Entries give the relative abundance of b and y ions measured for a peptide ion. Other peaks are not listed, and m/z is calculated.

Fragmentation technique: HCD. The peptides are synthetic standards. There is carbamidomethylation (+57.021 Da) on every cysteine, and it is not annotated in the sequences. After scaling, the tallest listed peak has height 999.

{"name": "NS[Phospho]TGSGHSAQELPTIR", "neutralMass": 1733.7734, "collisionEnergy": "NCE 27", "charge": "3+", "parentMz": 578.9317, "mz": [486.303, 676.849, 727.373, 728.430, 599.388, 243.655, 856.489, 282.049, 648.339, 927.526, 568.704, 810.872, 1014.558, 604.823, 175.119, 300.197, 389.251, 504.183, 1136.400, 428.748, 625.246, 361.119, 507.783], "i": [999, 619, 340, 220, 180, 170, 130, 100, 80, 80, 70, 70, 70, 60, 40, 40, 30, 30, 30, 20, 20, 10, 10], "annotation": ["y4", "y13 2+", "y14 2+", "y6", "y5", "y4 2+", "y7", "b2", "y12 2+", "y8", "b11 2+", "y15 2+", "y9", "y11 2+", "y1", "y5 2+", "y3", "b10 2+", "b11", "y7 2+", "b12 2+", "b7 2+", "y9 2+"]}

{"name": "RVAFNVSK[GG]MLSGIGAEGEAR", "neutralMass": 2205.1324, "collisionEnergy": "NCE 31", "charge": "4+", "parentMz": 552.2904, "mz": [689.321, 432.220, 561.263, 588.325, 687.394, 702.874, 632.300, 474.282, 246.156, 774.426, 175.119, 787.927, 327.214, 716.864, 760.380, 946.459, 574.306, 316.654, 375.199, 859.427, 1016.564, 281.135, 294.666, 345.164, 630.848, 674.364, 759.417, 823.446, 1190.583, 256.177, 387.716, 401.706], "i": [999, 789, 749, 589, 500, 290, 260, 200, 190, 190, 140, 140, 100, 100, 100, 90, 70, 50, 50, 50, 50, 40, 40, 40, 40, 40, 40, 40, 40, 30, 30, 30], "annotation": ["y7", "y4", "y5", "b5", "b6", "b12 2+", "y6", "b4", "y2", "b7", "y1", "b14 2+", "b3", "y13 2+", "y14 2+", "y10", "b9 2+", "y6 2+", "y3", "y9", "b8", "y5 2+", "b5 2+", "y7 2+", "b10 2+", "b11 2+", "b13 2+", "b15 2+", "y12", "b2", "b7 2+", "y8 2+"]}

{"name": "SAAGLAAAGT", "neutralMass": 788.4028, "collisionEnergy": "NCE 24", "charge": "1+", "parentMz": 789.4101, "mz": [613.330, 542.293, 670.352, 471.256, 390.198, 400.219, 631.341, 560.304, 319.161], "i": [999, 729, 470, 350, 120, 100, 100, 60, 20], "annotation": ["b8", "b7", "b9", "b6", "y5", "b5", "y8", "y7", "y4"]}